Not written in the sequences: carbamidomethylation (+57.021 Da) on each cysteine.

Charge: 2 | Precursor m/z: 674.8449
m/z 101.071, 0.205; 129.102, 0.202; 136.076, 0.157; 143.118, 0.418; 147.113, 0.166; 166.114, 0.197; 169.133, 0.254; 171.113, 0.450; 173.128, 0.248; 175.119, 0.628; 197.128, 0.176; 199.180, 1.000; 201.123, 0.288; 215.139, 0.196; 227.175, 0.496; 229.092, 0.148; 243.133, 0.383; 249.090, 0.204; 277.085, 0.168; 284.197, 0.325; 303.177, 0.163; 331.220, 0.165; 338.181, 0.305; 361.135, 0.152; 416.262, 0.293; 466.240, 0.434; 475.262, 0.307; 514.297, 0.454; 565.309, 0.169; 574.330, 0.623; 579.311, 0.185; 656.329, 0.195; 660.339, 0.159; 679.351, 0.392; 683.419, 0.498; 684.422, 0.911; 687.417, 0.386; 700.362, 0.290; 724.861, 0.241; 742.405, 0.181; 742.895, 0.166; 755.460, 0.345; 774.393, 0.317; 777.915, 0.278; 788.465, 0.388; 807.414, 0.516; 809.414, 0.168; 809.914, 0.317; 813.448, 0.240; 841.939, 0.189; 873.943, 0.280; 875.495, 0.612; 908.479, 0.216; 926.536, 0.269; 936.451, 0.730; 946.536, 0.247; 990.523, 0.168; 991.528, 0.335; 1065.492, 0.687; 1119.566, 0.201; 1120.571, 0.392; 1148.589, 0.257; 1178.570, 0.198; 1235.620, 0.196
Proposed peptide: GLLEEQNVQYR
Match confidence: firm
PTMs: none
Chemical formula: C58H93N17O20
Monoisotopic mass: 1347.6783 Da
Bond coverage: 9 of 10
Observed mass: 1347.675 Da
Residues whose order the peaks leave open: G1-L2
Marked peaks:
y7: 936.451
y8: 1065.492
y1: 175.119
y6: 807.414
b2: 171.113
y3: 466.240
a2: 143.118
y5: 679.351
b3: 284.197
y2: 338.181
Imm-Q: 101.071
y9: 1178.570
y4: 565.309
Imm-Y: 136.076

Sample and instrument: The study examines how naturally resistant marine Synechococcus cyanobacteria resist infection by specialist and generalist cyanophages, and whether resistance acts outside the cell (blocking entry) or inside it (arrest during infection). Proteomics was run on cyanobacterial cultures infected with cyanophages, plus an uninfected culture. Digestion enzyme: trypsin. Fragmentation by HCD; spectra measured on Q Exactive.